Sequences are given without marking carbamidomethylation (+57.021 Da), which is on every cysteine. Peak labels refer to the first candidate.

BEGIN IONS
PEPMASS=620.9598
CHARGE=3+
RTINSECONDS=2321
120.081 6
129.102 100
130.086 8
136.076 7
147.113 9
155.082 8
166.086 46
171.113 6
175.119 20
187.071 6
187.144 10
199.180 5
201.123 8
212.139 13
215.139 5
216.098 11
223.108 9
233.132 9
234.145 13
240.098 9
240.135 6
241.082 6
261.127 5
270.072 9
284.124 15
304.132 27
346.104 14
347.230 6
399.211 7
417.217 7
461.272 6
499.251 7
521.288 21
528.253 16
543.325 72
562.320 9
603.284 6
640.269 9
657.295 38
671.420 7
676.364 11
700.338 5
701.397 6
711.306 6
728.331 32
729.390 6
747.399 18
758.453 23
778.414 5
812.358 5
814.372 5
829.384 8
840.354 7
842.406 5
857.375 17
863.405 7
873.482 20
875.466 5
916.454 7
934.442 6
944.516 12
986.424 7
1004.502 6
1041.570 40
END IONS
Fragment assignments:
  147.113 y1 +K
  234.145 y2 +S
  347.230 y3 +L
  461.272 y4 +N
  562.320 y5 +T
  676.364 y6 +N
  747.399 y7 +A
  875.466 y8 +Q
  1004.502 y9 +E
  399.211 b3 +[+43.0058]-RQA
  528.253 b4 +E
  657.295 b5 +E
  728.331 b6 +A
  857.375 b7 +E
  986.424 b8 +E
  814.372 b14++
  129.102 y1-H2O
  130.086 y1-NH3
  729.390 y7-H2O
  640.269 b5-NH3
  711.306 b6-NH3
  840.354 b7-NH3
  700.338 a6
  829.384 a7
Peptide: [+43.0058]-RQAEEAEEQANTNLSK
Conf.: firm
Competing matches: none found
PTMs: carbamylation on the N-terminus
Chemical formula: C73H121N25O32
Calculated mass: 1859.8609 Da
Precursor error: -1.8 ppm
Backbone bonds with an ion: 13 of 15

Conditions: The material is from Homo sapiens. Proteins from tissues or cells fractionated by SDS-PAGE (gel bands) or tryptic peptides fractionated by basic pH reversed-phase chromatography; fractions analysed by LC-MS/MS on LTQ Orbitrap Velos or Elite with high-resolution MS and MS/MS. Recorded for this sample: clinical group: histologically normal; time: fetal; material: heart; extract: basic reversed-phase peptide fractionation; method: basic reversed-phase fractionation, LTQ Orbitrap Elite; fraction: 16. Digest: trypsin. Fragmented using HCD.